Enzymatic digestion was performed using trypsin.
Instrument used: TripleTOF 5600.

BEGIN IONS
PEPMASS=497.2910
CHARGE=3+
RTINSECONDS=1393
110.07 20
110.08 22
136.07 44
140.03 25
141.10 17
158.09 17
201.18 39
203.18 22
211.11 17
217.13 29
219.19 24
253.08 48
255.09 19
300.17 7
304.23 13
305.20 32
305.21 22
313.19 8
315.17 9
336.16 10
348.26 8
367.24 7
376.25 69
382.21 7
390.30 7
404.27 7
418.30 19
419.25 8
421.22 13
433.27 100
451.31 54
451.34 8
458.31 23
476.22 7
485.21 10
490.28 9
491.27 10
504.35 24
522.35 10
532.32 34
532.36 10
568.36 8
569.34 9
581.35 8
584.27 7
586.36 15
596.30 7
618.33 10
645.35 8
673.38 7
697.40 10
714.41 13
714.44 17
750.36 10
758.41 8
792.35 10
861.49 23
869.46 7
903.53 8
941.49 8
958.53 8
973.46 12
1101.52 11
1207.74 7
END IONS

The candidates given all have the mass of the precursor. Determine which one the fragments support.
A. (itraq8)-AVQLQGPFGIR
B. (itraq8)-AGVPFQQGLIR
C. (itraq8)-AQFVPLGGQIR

Candidate B, (itraq8)-AGVPFQQGLIR. Series b and y, matched ions: 1 for A, 8 for B and 1 for C.

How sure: 99%
Fragment annotation: 433.27 b2; 376.25 b1; 532.32 b3; 504.35 a3; 458.31 y4; 861.49 y7; 305.21 whole tag; 158.09 y1-NH3; 586.36 y5; 714.41 y6; 491.27 prec-H2O³⁺; 697.40 y6-NH3; 569.34 y5-NH3; 348.26 a1; 958.53 y8; 941.49 y8-NH3